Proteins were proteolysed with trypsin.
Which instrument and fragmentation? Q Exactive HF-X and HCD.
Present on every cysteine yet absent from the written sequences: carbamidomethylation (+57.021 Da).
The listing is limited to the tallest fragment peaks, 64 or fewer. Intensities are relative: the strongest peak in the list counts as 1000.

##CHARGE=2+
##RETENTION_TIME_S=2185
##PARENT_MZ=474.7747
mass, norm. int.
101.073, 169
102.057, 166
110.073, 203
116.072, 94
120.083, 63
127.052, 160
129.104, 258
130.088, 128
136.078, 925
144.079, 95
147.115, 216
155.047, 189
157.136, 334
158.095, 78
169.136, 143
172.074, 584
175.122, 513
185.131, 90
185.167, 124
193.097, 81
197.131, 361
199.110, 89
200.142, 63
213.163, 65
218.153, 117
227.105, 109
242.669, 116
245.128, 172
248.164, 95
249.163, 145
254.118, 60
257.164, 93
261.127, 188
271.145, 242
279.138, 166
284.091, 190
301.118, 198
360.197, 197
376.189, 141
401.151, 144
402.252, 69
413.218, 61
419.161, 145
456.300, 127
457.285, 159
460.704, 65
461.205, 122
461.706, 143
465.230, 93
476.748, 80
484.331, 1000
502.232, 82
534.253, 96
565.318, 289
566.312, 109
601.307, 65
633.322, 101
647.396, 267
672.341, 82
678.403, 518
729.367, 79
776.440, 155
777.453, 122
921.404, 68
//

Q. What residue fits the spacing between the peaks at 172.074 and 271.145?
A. The spacing of 99.071 matches valine (V), whose residue mass is 99.068.

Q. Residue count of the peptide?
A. 8 residues in total.

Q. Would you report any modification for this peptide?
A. No, there is none to report.

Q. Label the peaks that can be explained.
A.
immonium Q 101.073
immonium Y 136.078
a2+ 144.079
b2-NH3+ 155.047
y1-NH3+ 158.095
b2+ 172.074
y1+ 175.122
b3-NH3+ 254.118
y2-NH3+ 257.164
b3+ 271.145
y3+ 402.252
y4+ 565.318
y5+ 678.403

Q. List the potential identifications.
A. NGVIYQVR
Confidence: secure

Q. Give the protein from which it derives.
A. GntR family transcriptional regulator (yydK, A0A1D2KKU4, Brochothrix thermosphacta), residues 53 to 60.